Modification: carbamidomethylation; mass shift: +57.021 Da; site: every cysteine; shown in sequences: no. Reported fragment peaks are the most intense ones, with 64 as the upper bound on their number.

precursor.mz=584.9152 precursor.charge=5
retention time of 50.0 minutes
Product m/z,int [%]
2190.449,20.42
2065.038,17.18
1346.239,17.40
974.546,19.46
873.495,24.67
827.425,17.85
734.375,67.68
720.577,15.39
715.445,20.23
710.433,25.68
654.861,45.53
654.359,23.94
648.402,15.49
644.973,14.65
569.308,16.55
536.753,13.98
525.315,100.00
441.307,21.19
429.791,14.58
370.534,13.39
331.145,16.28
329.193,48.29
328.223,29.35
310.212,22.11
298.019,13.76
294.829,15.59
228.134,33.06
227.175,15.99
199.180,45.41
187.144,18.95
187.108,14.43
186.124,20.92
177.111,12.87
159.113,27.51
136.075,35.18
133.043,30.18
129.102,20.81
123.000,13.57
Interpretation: IITILEEEVQVSVCGLYTYGKPVPGR (prob. 90%)
Mods: only the fixed ones
Chemical formula: C132H214N32O40S
Bonds covered: 12 of 25
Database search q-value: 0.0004
Source protein: Alpha-2-macroglobulin (A2M, Q7SIH1)
Protein positions: 238-263
Organism: Bos taurus
Order not fixed by the main ion series: L5-V11, S12-V13, G15-L16, G20-K21, P22-V23, P24-R26
Explained peaks: y3 = 329.193, y5 = 525.315, y7 = 710.433, y8 = 873.495, y9 = 974.546, y10++ = 569.308, y12++ = 654.359, y13++ = 734.375, y15++ = 827.425, b2 = 227.175, b3 = 328.223, b4 = 441.307, b3-H2O = 310.212, a2 = 199.180, int VS-CO = 159.113, int GK = 186.124, int VS = 187.108, int VQ = 228.134, int CGL = 331.145, imm. C(cam) = 133.043, imm. Y = 136.075

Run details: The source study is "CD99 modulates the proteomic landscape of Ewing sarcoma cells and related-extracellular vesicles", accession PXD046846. Sample origin: Homo sapiens. Sample details: strain: TC-71; material: extracellular vesicles from cell culture medium; health: Ewing sarcoma; medium: IMDM with 10% vesicle-depleted fetal bovine serum; time: 24 h conditioning; extract: RIPA lysate, tryptic digest. Digest: trypsin. Measurements were performed with Q Exactive as the instrument.